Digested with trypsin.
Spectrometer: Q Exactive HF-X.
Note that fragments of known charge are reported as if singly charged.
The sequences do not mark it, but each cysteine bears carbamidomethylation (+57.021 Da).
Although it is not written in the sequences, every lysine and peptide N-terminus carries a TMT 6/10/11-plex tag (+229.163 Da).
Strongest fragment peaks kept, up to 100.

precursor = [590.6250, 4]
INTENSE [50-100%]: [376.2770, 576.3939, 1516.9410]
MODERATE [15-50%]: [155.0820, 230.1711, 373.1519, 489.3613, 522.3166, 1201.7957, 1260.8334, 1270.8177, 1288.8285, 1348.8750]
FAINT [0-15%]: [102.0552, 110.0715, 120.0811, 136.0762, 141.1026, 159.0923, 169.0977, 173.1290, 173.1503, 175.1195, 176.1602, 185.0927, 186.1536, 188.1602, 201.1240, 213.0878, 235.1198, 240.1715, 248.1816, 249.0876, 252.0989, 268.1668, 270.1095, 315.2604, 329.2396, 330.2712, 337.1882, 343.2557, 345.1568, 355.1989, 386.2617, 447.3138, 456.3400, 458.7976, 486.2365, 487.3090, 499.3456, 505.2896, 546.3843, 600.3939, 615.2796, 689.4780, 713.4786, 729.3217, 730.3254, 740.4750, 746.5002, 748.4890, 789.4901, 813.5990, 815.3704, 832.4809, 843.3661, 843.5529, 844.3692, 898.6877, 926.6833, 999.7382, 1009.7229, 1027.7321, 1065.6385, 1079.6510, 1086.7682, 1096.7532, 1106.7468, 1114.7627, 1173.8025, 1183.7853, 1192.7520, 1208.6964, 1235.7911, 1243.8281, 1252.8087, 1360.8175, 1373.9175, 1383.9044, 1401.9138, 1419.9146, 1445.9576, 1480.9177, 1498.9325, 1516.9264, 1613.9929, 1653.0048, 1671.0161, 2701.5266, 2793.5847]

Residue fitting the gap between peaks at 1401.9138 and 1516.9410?
Here the gap is 115.0272, a match for aspartate (D) with its residue mass of 115.0269.

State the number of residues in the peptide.
16 residues in total.

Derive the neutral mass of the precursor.
Evaluating 4 × (m/z − 1.00728) gives 2358.471 Da.

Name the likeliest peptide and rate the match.
1. LLKLTSSSIDPGLSIK: near certain

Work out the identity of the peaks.
155.0820 internal PG, 173.1290 internal SI-CO, 185.0927 internal DP-CO, 201.1240 internal SI, 213.0878 internal DP, 230.1711 whole tag, 268.1668 internal PGL, 270.1095 internal DPG, 315.2604 a1, 343.2557 b1, 355.1989 internal PGLS, 376.2770 y1, 456.3400 b2, 489.3613 y2, 576.3939 y3, 689.4780 y4, 746.5002 y5, 813.5990 b3, 843.5529 y6, 898.6877 a4, 926.6833 b4, 999.7382 a5, 1009.7229 b5-H2O, 1027.7321 b5, 1086.7682 a6, 1096.7532 b6-H2O, 1114.7627 b6, 1173.8025 a7, 1183.7853 b7-H2O, 1201.7957 b7, 1260.8334 a8, 1270.8177 b8-H2O, 1288.8285 b8, 1373.9175 a9, 1383.9044 b9-H2O, 1401.9138 b9, 1498.9325 b10-H2O, 1516.9410 b10, 1613.9929 b11, 1653.0048 b12-H2O, 1671.0161 b12

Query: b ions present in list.
b1, b2, b3, b4, b5, b6, b7, b8, b9, b10, b11 and b12.

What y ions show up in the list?
y1, y2, y3, y4, y5 and y6.

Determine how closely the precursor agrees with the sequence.
The calculated m/z comes out at 590.6249, for an error of +0.1 ppm.